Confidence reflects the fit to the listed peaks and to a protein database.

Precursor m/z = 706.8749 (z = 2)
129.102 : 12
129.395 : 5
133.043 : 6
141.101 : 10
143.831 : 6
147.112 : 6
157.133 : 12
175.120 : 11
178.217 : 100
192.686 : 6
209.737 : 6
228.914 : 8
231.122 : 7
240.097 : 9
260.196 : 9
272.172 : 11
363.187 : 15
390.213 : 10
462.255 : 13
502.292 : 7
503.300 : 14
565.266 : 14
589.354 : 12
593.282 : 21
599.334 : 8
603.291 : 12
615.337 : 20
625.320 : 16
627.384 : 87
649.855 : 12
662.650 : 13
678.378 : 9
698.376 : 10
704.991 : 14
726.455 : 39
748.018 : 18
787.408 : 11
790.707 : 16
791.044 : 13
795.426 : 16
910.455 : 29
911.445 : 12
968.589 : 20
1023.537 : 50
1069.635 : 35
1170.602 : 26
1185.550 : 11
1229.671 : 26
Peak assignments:
1023.537	y9
910.455	y8
1170.602	y10
625.320	y5
795.426	y7
363.187	y3
503.300	b3
462.255	y4
129.102	y1-H2O
390.213	b2
147.112	y1
Proposed sequence: K(gg)FLDGIYVSEK
Conf.: 99%
Modified residues: a diglycine remnant of ubiquitin on K1
Monoisotopic mass: 1411.7347 Da
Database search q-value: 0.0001
Protein's organism: Homo sapiens
Measured neutral mass: 1411.735 Da
Order not fixed by the main ion series: G5-I6, S9-E10

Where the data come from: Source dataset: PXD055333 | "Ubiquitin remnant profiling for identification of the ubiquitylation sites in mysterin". Source species: Homo sapiens. Conditions of this sample: strain: HEK293T; material: cells; genotype: mysterin RZ finger mutant (H4509A) overexpression; extract: K-ε-GG ubiquitin remnant peptide enrichment. The protease here was trypsin. Instrument used: Orbitrap Fusion Lumos. Fragmentation used: HCD.